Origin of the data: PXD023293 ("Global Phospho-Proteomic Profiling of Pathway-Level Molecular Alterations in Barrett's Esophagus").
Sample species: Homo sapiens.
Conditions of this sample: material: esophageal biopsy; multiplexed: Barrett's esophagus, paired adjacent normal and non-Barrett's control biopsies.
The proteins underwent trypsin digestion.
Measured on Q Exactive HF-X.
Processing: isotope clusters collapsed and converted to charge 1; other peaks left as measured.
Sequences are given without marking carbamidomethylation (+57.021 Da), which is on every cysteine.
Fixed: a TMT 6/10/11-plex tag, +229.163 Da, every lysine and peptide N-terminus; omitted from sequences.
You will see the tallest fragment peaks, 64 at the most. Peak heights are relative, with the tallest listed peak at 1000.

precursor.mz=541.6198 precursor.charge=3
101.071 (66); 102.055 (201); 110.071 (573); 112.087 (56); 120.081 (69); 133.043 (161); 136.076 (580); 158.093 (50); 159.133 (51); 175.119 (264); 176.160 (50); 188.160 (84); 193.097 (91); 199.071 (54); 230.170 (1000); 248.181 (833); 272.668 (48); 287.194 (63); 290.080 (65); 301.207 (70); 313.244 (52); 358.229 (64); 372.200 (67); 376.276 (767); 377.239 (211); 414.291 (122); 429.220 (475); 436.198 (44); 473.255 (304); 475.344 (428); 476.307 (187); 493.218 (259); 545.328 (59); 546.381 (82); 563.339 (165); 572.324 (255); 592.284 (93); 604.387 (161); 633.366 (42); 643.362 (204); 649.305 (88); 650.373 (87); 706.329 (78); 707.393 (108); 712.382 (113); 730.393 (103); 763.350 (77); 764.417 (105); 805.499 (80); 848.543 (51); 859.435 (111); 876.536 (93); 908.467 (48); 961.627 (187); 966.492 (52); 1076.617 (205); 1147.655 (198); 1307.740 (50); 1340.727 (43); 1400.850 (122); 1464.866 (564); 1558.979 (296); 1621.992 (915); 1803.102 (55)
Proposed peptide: QDVASECEVK (almost certain)
Theoretical neutral mass: 1621.8387 Da; Precursor mass error: -0.7 ppm; Explained intensity: 33%; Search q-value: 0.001; Source protein: Thioredoxin (TXN, P10599); Taxon: Homo sapiens; Measured neutral mass: 1621.838 Da; Specificity: one end was not made by the enzyme
Peak assignments:
  376.276 y1
  475.344 y2
  604.387 y3
  764.417 y4
  358.229 b1
  473.255 b2
  572.324 b3
  643.362 b4
  730.393 b5
  859.435 b6
  712.382 b5-H2O
  101.071 immonium Q
  102.055 immonium E
  133.043 immonium C(cam)
  230.170 cleaved tag